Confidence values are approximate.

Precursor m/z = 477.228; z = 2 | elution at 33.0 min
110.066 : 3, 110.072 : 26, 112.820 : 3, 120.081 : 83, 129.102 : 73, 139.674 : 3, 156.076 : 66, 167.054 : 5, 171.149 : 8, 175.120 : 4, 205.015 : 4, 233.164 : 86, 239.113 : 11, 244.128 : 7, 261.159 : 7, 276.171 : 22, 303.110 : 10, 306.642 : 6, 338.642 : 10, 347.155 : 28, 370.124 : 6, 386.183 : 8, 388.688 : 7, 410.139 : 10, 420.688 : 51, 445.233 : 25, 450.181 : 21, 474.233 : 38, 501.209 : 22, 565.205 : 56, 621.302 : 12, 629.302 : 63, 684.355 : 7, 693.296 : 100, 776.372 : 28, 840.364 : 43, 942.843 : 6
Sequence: IFKDFM[Oxidation]H, probability 0.99
PTMs: oxidation on M6
Chemical formula: C45H64N10O11S
Calculated monoisotopic mass: 952.4477 Da
Share of listed intensity explained: 82%
Bond coverage: 6 of 6
Measured neutral mass: 952.441 Da
Peaks accounted for: y_5 (693.296), a_2 (233.164), imm. F (120.081), y_1 (156.076), y_5-CH4SO (629.302), y_4 (565.205), y_6(2+) (420.688), y_6 (840.364), y_5(2+) (347.155), y_6-CH4SO (776.372), imm. H (110.072), parent-CH4SO(2+) (445.233), int. FK (276.171), y_4-CH4SO (501.209), y_3 (450.181), y_2-CH4SO (239.113), y_5-NH3(2+) (338.642), y_2 (303.110), int. DFM[Oxidation] (410.139), y_3-CH4SO (386.183), y_6-CH4SO(2+) (388.688), b_4-NH3(2+) (244.128), b_2 (261.159)

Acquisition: Sample organism: Homo sapiens. Fragmentation: HCD.